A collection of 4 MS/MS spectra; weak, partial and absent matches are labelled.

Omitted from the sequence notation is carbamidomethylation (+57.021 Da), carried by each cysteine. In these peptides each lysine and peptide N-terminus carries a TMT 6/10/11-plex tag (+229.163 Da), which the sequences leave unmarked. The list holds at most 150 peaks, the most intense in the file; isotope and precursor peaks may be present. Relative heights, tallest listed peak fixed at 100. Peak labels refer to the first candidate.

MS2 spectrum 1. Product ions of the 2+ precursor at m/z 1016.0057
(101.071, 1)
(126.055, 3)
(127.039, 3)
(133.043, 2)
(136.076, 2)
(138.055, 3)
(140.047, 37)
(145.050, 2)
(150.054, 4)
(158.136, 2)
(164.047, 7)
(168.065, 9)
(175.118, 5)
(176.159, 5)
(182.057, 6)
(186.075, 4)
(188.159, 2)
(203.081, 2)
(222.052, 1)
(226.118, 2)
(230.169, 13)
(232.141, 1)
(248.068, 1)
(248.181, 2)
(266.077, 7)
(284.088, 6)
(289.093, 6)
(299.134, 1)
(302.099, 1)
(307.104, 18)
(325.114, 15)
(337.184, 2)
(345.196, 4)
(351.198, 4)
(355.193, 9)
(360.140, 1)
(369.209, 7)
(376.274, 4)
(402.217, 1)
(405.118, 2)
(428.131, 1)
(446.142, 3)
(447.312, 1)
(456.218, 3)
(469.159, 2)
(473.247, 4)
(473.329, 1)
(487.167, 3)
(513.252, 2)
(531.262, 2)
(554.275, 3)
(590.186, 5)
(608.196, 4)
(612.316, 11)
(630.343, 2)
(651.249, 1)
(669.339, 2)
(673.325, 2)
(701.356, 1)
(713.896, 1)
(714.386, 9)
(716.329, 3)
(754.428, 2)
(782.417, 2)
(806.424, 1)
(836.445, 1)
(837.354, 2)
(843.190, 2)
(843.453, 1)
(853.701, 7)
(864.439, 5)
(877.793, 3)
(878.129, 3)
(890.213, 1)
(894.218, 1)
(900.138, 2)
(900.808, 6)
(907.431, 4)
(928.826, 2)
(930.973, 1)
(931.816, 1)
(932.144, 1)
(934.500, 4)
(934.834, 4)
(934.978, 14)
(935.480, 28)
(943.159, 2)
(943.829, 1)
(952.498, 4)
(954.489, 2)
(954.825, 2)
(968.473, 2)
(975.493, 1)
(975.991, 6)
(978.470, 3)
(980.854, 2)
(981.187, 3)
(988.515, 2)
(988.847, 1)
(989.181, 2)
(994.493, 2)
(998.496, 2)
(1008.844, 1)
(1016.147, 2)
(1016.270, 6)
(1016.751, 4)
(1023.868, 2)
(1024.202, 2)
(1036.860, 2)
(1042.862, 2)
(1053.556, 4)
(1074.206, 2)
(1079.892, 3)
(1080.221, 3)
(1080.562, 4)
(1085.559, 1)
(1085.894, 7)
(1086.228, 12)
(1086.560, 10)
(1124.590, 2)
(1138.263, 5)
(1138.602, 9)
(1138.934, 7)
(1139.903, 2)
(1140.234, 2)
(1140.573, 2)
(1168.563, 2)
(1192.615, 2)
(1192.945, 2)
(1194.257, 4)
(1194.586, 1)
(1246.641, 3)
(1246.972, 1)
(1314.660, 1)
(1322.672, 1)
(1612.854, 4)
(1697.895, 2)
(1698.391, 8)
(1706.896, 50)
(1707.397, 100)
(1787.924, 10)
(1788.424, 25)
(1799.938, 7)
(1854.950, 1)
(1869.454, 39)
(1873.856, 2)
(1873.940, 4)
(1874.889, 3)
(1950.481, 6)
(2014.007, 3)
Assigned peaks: none made
Interpretation: unknown

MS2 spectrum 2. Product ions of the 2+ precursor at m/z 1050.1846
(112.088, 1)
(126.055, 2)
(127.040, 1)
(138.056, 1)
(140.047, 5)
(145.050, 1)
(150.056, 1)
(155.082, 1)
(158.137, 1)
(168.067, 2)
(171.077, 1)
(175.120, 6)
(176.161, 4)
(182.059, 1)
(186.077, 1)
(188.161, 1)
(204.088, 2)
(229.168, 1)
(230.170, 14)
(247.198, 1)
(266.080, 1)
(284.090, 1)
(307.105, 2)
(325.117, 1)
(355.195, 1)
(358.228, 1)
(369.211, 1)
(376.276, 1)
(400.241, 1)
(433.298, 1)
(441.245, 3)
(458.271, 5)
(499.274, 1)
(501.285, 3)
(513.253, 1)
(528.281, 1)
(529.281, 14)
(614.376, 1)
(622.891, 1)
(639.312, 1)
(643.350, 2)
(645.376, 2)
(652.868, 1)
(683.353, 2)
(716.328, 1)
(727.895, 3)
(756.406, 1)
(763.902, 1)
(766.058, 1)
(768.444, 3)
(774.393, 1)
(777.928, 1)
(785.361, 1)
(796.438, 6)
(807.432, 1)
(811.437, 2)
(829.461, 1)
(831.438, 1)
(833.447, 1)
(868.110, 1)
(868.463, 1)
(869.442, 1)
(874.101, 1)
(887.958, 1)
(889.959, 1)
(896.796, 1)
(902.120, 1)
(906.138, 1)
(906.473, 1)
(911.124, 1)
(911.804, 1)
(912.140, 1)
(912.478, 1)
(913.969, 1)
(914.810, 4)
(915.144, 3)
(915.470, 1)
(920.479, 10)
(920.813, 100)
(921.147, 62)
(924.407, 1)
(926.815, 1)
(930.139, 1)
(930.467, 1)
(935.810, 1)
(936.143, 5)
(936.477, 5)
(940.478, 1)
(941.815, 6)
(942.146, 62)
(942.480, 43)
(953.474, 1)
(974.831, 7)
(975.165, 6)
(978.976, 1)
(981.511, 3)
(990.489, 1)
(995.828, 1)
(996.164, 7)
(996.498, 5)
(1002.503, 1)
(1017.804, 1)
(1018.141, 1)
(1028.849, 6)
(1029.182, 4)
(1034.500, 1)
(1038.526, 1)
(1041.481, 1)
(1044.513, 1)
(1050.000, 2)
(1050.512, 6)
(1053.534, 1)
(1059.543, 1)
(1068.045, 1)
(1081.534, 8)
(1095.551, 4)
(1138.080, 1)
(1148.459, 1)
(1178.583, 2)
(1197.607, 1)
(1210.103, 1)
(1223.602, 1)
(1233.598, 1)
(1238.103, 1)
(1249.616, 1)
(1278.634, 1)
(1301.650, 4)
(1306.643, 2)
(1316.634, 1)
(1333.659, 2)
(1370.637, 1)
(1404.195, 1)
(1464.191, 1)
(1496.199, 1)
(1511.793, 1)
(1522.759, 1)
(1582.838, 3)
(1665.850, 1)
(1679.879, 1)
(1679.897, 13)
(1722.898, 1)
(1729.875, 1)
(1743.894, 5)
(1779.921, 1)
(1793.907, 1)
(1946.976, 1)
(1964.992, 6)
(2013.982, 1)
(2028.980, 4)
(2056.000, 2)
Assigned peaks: none made
Interpretation: no reliable match

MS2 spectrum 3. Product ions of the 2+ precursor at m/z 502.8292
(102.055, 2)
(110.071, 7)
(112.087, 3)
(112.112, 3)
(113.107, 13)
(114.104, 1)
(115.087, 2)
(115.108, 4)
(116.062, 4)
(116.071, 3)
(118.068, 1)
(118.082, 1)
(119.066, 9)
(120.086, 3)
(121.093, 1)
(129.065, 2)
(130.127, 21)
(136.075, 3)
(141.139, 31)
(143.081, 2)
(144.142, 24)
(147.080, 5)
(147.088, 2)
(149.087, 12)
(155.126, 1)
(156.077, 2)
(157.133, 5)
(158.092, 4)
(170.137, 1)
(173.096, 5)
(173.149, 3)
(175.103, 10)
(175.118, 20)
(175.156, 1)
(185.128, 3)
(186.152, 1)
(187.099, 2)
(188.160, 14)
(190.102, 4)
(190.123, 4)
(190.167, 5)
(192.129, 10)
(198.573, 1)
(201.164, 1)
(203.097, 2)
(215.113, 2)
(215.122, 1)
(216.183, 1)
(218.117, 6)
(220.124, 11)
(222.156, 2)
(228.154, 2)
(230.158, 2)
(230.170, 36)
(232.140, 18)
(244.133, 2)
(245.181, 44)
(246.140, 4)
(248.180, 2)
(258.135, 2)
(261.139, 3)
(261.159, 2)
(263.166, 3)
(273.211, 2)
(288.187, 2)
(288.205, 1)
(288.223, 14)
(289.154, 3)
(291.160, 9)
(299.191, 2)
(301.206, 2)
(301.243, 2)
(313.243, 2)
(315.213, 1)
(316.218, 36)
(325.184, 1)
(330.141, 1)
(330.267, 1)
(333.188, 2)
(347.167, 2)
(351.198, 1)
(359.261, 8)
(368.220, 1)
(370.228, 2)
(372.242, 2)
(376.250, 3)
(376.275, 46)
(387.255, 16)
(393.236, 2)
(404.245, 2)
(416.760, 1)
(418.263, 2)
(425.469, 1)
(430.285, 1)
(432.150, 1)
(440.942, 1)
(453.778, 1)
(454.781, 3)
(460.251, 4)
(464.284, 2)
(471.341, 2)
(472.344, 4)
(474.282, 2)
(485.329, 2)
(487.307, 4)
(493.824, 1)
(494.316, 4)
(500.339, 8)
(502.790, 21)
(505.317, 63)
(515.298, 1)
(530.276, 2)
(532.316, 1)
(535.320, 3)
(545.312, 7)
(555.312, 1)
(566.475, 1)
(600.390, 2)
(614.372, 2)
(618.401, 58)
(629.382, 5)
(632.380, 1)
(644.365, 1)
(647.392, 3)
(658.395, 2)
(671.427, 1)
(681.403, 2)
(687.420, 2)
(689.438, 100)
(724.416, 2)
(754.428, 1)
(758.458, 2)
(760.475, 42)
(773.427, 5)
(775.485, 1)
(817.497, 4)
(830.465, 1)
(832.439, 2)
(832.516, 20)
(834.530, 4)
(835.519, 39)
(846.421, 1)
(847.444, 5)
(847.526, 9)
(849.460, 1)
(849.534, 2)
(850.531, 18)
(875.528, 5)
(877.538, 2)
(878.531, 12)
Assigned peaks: none made
Interpretation: unidentified

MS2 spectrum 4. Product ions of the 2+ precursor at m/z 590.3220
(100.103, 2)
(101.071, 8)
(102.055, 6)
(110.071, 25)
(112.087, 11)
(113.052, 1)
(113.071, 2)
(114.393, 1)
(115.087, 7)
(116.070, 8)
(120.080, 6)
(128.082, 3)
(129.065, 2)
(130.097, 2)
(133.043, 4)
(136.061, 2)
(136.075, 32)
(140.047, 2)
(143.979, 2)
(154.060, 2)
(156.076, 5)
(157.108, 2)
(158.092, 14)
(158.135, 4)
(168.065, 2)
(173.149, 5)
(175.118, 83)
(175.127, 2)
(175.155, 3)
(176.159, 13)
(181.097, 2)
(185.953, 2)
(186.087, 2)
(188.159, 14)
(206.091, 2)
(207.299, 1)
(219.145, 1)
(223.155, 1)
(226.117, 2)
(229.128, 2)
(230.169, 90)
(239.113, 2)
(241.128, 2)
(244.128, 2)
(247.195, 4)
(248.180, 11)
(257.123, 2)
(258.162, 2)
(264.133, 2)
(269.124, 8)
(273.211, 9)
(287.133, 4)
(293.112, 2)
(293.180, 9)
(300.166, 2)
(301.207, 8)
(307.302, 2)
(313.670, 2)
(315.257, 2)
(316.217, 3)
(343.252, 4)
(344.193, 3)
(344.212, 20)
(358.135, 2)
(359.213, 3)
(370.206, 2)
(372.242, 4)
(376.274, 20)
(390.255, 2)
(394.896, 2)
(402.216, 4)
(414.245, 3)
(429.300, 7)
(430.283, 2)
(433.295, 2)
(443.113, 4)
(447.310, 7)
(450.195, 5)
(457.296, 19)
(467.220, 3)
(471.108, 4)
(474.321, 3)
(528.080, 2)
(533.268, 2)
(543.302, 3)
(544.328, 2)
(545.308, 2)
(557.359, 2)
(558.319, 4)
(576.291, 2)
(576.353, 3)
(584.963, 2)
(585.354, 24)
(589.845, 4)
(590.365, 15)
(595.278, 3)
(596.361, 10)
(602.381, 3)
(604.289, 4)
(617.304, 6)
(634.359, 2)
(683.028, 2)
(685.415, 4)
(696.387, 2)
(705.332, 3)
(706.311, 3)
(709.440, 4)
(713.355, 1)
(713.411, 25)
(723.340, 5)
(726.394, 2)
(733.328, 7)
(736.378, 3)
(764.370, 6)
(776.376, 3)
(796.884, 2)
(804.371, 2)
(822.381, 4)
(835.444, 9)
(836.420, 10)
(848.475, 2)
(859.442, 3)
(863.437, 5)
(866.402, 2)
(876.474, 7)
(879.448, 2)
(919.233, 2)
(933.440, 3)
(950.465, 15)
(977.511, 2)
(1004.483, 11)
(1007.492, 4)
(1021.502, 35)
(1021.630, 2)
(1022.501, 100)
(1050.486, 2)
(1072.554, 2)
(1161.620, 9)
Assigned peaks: Imm-Q at 101.071; Imm-E at 102.055; Imm-R-NH3 at 112.087; Imm-Y at 136.075; y1-H2O at 157.108; y1-NH3 at 158.092; y1 at 175.118; whole tag at 230.169; y2-NH3 at 287.133; a1 at 316.217; b1 at 344.212; internal LQQ at 370.206; a2 at 429.300; y3-NH3 at 450.195; b2 at 457.296; y3 at 467.220; internal LQQY at 533.268; a3 at 557.359; b3 at 585.354; y4 at 595.278; a4 at 685.415; b4-NH3 at 696.387; y5-H2O at 705.332; y5-NH3 at 706.311; b4 at 713.411; y5 at 723.340; y6 at 836.420; a5 at 848.475; b5-NH3 at 859.442; b5 at 876.474
Interpretation: NLQQYER [very likely]
Protein: [histone H3]-dimethyl-L-lysine(36) demethylase (NEMVEDRAFT_v1g242923, A7S527)
Stretches of unproven order: none

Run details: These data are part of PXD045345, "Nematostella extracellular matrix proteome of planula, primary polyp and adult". Source organism: Nematostella vectensis. The digesting enzyme was trypsin. Data acquired on Q Exactive.